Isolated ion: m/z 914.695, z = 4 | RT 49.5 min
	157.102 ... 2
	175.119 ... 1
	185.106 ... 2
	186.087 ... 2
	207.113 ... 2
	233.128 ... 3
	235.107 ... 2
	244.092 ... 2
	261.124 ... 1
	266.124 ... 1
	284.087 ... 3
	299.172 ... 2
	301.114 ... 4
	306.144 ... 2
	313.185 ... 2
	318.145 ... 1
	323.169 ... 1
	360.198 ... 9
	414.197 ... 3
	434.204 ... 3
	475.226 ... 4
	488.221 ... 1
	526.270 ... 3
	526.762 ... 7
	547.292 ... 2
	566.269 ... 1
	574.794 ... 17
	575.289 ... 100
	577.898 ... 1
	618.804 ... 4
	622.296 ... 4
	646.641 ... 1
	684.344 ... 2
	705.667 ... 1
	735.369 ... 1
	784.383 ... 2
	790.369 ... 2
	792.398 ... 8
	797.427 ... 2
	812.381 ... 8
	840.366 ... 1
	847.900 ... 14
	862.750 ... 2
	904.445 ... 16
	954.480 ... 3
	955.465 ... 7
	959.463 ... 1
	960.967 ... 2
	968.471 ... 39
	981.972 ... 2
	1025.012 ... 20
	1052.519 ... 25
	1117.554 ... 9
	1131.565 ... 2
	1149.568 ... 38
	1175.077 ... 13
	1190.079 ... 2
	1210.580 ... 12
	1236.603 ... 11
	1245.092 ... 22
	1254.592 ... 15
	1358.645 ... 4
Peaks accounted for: 175.12: y1+ +R | 360.20: y3+ +GQ | 475.23: y4+ +N(deam) | 622.30: y5+ +F | 735.37: y6+ +I | 792.40: y7+ +G | 955.47: y8+ +Y | 1052.52: y9+ +P | 526.76: y9++ | 1149.57: y10+ +P | 575.29: y10++ | 1236.60: y11+ +S | 618.80: y11++ | 235.11: b2+ +AY | 306.14: b3+ +A | 434.20: b4+ +Q | 547.29: b5+ +I | 684.34: b6+ +H | 797.43: b7+ +L | 1358.65: b12+ | 812.38: b14++ +HQ | 847.90: b15++ +A | 904.45: b16++ +L | 968.47: b17++ +Q | 1025.01: b18++ +L | 1117.55: b20++ +GQ | 1175.08: b21++ +D | 1210.58: b22++ +A | 959.46: b17-H2O++ | 1245.09: b23-H2O++ | 207.11: a2+ | 186.09: internal GQ | 233.13: internal PY-CO | 244.09: internal QD | 261.12: internal PY | 266.12: internal HQ | 299.17: internal QLG | 301.11: internal GQD | 313.19: internal AQI | 318.15: internal PYG | 414.20: internal LGQD
Peptide call: AYAQIHLDDMTVHQALQLGQDASPPYGIFN(deam)GQR
Conf.: 0.99
Monoisotopic mass: 3654.7525 Da
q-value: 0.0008

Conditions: This one is from Arabidopsis thaliana. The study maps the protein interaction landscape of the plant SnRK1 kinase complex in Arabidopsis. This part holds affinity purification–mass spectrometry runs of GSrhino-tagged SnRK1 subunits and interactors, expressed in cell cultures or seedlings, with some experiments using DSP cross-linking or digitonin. Digestion of the proteins employed trypsin.